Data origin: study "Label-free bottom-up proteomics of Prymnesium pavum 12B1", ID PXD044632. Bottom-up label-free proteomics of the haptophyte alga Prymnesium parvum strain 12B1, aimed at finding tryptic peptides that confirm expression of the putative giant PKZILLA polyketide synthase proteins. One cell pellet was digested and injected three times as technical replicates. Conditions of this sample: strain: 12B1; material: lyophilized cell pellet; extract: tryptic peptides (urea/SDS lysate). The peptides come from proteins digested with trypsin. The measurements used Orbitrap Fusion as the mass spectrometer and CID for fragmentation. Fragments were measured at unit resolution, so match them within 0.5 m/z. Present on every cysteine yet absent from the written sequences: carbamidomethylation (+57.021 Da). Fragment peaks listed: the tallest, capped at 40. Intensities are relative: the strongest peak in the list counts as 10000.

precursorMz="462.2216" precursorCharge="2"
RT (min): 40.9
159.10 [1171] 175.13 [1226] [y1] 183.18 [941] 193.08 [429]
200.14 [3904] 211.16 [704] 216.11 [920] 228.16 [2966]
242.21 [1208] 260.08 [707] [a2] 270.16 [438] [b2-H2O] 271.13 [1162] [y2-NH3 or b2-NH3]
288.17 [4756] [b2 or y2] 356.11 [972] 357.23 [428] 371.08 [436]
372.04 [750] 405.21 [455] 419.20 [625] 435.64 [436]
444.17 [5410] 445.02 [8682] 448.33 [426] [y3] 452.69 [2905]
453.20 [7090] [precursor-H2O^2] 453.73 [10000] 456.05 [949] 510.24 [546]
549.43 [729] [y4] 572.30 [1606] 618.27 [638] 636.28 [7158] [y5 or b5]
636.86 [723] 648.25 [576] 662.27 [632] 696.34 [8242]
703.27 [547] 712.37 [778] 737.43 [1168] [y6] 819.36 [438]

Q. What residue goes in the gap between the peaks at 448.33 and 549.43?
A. Subtraction gives 101.10, which matches the residue mass of threonine (T) (101.05).

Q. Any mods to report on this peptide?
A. Modifications to report: none.

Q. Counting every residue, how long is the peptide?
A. It has 7 residues.

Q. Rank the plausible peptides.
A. WTSTCLR
Confidence: secure

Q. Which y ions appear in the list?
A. y1, y3, y4 and y6.

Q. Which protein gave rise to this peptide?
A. Altered inheritance of mitochondria protein 24, mitochondrial (AB1Y20_005680, A0AB34J4T9), residues 314 to 320.

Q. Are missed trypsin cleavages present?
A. Count: 0.